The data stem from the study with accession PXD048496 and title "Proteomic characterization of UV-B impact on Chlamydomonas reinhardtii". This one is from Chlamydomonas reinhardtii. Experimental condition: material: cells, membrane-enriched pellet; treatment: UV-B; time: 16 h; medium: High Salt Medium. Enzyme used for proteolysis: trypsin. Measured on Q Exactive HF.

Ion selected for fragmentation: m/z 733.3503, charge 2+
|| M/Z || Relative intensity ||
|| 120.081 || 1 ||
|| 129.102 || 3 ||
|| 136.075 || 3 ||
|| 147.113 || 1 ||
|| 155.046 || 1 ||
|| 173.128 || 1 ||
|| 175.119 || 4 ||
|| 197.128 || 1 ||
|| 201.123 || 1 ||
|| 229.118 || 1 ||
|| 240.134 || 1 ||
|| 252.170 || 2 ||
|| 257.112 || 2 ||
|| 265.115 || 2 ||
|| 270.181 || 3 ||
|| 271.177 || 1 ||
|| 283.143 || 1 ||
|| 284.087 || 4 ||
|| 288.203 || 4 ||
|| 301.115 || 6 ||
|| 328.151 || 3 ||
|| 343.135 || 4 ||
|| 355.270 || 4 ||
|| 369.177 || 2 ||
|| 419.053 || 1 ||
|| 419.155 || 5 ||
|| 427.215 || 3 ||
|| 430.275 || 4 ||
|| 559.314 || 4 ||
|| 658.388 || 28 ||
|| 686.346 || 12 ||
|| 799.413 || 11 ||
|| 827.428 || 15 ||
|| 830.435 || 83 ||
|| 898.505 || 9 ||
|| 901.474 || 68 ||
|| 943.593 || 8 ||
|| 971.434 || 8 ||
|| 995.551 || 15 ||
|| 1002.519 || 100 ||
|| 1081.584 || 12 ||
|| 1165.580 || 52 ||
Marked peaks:
175.119 → y1 +R
288.203 → y2 +L
430.275 → y4 +AA
559.314 → y5 +E
658.388 → y6 +V
830.435 → y8 +GD
901.474 → y9 +A
1002.519 → y10 +T
1165.580 → y11 +Y
301.115 → b3 +GNE
271.177 → y2-NH3
155.046 → b2-NH3
284.087 → b3-NH3
201.123 → int. VE-CO
229.118 → int. VE
136.075 → imm(Y)
Candidate sequences:
#1 GNEYTAGDVEAALR (confidence 0.99)
Modifications: none
Calculated mass: 1464.6845 Da
Error: +1.1 ppm
Bond coverage: 9 of 13
Measured neutral mass: 1464.686 Da